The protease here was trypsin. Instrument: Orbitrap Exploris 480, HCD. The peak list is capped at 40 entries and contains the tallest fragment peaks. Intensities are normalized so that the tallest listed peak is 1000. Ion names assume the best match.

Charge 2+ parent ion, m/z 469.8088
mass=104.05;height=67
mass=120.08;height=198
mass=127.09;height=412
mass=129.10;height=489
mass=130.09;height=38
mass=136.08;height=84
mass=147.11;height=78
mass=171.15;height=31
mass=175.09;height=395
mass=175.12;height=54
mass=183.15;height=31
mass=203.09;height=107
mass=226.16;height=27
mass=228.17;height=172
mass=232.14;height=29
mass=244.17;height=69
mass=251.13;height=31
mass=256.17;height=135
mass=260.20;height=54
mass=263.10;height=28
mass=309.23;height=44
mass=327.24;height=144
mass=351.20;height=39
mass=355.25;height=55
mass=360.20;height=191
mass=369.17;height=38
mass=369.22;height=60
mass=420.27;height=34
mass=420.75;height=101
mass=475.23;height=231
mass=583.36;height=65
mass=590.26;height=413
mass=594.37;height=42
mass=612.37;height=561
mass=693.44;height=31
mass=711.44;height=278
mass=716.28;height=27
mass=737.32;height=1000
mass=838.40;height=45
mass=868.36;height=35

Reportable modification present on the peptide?
No modifications to list.

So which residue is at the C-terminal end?
Lysine [K].

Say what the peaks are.
147.11 -> y1+ +K; 244.17 -> y2+ +P; 612.37 -> y6+; 711.44 -> y7+ +V; 420.27 -> y8++ +K; 228.17 -> b2+ +VK; 327.24 -> b3+ +V; 129.10 -> y1-H2O+; 130.09 -> y1-NH3+; 226.16 -> y2-H2O+; 594.37 -> y6-H2O+; 693.44 -> y7-H2O+; 309.23 -> b3-H2O+; 369.22 -> internal PGLT

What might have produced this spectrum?
VKVPGLTPK
Reliability: 0.99
Lower-ranked matches: n/a
Further peaks fit a co-eluting peptide: AMFDDQGR [z=2] - 175.12 -> y1+; 203.09 -> b2+; 232.14 -> y2+; 360.20 -> y3+; 475.23 -> y4+; 590.26 -> y5+; 737.32 -> y6+; 868.36 -> y7+